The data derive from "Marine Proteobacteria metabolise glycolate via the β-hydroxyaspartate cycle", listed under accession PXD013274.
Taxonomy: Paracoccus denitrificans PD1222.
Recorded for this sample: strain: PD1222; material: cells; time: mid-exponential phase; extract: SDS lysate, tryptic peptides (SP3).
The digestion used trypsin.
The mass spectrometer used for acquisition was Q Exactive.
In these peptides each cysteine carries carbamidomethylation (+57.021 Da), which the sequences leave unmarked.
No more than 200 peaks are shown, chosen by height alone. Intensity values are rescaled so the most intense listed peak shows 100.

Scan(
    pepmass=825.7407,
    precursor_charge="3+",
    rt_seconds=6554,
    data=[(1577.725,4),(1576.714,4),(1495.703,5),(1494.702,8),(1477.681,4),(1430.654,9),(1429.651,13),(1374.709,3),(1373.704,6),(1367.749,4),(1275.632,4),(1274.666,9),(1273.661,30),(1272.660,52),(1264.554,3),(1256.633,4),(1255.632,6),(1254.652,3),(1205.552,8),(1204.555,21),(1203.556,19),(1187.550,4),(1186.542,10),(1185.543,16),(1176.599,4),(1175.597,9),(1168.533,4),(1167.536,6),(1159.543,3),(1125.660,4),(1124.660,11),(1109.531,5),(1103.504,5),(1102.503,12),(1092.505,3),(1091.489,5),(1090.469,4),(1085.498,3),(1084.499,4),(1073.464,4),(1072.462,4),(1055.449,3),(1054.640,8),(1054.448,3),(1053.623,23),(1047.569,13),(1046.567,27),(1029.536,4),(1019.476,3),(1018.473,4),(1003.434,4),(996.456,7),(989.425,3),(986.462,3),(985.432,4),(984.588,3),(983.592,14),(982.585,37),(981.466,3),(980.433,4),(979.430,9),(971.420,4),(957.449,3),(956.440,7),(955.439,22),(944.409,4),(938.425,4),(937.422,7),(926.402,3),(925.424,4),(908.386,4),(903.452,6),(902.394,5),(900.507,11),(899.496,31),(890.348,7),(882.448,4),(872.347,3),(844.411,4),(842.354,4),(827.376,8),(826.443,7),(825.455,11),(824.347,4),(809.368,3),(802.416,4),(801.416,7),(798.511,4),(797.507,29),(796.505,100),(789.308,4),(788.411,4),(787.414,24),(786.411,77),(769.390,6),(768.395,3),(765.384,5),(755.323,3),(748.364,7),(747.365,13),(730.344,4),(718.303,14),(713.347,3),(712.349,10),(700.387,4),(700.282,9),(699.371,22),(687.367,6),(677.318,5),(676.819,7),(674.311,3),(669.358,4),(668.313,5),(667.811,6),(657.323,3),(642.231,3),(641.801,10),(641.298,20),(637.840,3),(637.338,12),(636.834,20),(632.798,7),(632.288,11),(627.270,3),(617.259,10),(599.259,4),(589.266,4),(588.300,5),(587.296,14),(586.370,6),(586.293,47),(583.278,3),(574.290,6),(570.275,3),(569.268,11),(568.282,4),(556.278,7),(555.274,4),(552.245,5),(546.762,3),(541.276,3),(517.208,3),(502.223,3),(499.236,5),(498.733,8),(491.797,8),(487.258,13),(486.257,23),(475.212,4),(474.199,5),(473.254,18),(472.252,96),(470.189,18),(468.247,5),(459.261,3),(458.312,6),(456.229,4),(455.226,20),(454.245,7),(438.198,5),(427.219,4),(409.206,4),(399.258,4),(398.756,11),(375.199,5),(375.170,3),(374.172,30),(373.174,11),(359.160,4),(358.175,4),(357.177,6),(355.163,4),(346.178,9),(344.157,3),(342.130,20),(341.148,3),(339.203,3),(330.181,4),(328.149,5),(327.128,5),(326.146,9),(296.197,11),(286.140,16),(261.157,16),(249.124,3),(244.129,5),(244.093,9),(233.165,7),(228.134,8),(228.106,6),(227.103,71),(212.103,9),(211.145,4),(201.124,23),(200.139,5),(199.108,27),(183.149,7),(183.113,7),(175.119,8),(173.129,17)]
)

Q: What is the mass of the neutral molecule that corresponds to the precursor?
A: By the relation M = (m/z − 1.00728) × 3, M is 2474.200 Da.

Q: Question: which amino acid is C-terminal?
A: That is lysine (K).

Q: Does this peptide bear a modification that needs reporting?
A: Nope.

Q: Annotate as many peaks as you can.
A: y(2) +NK 261.16, y(3) +N 375.20, y(4) +P 472.25, y(5) +N 586.29, y(6) +L 699.37, y(7) +S 786.41, y(8) +L 899.50, y(9) +F 1046.57, y(10) +E 1175.60, y(11) +P 1272.66, y(11)²⁺ 636.83, y(12) +T 1373.70, b(2) +IS 201.12, b(5) +IGD 486.26, b(7) +PE 712.35, b(8) +D 827.38, b(9) +Q 955.44, b(10) +F 1102.50, b(11) +T 1203.56, b(13) +PE 1429.65, b(14) +F 1576.71, y(2)-NH3 244.13, y(3)-NH3 358.18, y(4)-H2O 454.25, y(4)-NH3 455.23, y(5)-NH3 569.27, y(7)-H2O 768.40, y(7)-NH3 769.39, y(9)-NH3 1029.54, y(11)-H2O 1254.65, y(11)-NH3 1255.63, b(2)-H2O 183.11, b(3)-H2O 296.20, b(5)-H2O 468.25, b(8)-H2O 809.37, b(9)-H2O 937.42, b(10)-H2O 1084.50, b(11)-H2O 1185.54, a(2) 173.13, internal TP 199.11, internal LN-CO 200.14, internal NP 212.10, internal PE 227.10, internal LN 228.13, internal DQ 244.09, internal FT 249.12, internal IGD 286.14, internal NPN 326.15, internal TPE 328.15, internal DPE 342.13, internal FTP 346.18, internal SIGD 373.17, internal PEF 374.17, internal PEDQ 470.19, internal PEFL 487.26, internal PEFLS 574.29, internal PEDQF 617.26, internal PEDQFT 718.30, internal PE M+1 228.11, y(4)-NH3 M+1 456.23, y(4) M+1 473.25, y(5)-NH3 M+1 570.28, y(5) M+1 587.30, y(5) M+2 588.30, y(11)²⁺ M+1 637.34, y(11)²⁺ M+2 637.84, b(7) M+1 713.35, y(7) M+1 787.41, y(7) M+2 788.41, y(8) M+1 900.51, b(9)-H2O M+1 938.43, b(9) M+1 956.44, b(9) M+2 957.45, y(9) M+1 1047.57, b(10)-H2O M+1 1085.50, b(10) M+1 1103.50, y(10) M+1 1176.60, b(11)-H2O M+1 1186.54, b(11)-H2O M+2 1187.55, b(11) M+1 1204.56, b(11) M+2 1205.55, y(11)-NH3 M+1 1256.63, y(11) M+1 1273.66, y(11) M+2 1274.67, y(12) M+1 1374.71, b(13) M+1 1430.65, b(14) M+1 1577.73

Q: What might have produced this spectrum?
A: ISIGDPEDQFTPEFLSLNPNNK
Match confidence: 99%

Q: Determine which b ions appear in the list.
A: b2, b5, b7, b8, b9, b10, b11, b13 and b14.

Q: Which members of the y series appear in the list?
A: y2, y3, y4, y5, y6, y7, y8, y9, y10, y11 and y12.